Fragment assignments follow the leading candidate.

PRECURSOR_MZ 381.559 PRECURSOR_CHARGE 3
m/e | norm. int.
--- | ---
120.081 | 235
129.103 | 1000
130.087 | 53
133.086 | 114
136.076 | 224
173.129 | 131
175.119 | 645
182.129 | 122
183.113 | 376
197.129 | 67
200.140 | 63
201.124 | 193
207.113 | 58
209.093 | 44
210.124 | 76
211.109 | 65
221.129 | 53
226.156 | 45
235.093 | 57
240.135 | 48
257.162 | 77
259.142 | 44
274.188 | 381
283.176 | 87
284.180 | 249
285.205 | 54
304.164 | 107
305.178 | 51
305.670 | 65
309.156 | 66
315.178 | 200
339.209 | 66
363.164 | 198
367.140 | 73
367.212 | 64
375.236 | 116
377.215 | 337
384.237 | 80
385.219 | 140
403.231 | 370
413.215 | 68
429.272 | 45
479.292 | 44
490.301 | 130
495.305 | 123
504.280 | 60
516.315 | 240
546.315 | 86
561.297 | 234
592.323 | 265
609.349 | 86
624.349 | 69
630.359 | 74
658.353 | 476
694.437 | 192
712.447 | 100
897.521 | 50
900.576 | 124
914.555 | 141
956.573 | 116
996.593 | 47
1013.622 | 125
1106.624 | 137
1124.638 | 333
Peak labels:
- 175.119: y1 +R
- 274.188: y2 +V
- 403.231: y3 +E
- 516.315: y4 +I
- 630.359: y5 +N
- 914.555: y7 +RK
- 1013.622: y8 +V
- 385.219: b3 +EVR
- 257.162: b4++ +K
- 897.521: y7-NH3
- 996.593: y8-NH3
- 211.109: b2-H2O
- 367.212: b3-H2O
- 495.305: b4-H2O
- 609.349: b5-H2O
- 305.178: b5-H2O++
- 305.670: b5-NH3++
- 201.124: a2
Sequence: EVRKNIEVR, almost certain, 99%
PTMs: none; Monoisotopic mass: 1141.6568 Da; Protein match: Nucleoprotein TPR (TPR, P12270); Residues: 985-993; Organism: Homo sapiens

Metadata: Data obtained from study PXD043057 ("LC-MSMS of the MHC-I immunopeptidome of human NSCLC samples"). The sample was taken from Homo sapiens. Frozen tumor tissue homogenized in CHAPS lysis buffer; MHC I complexes immunoprecipitated with W6/32 antibody beads, acid-eluted, peptides desalted on C18 stage tips; label-free nanoLC-MS/MS (C18, positive mode) on Q Exactive HF or Orbitrap Exploris 480. Sample details: material: lung tumor tissue; clinical group: non-small cell lung carcinoma; extract: MHC class I immunoprecipitation (W6/32), eluted peptides. The peptides were measured without protease digestion.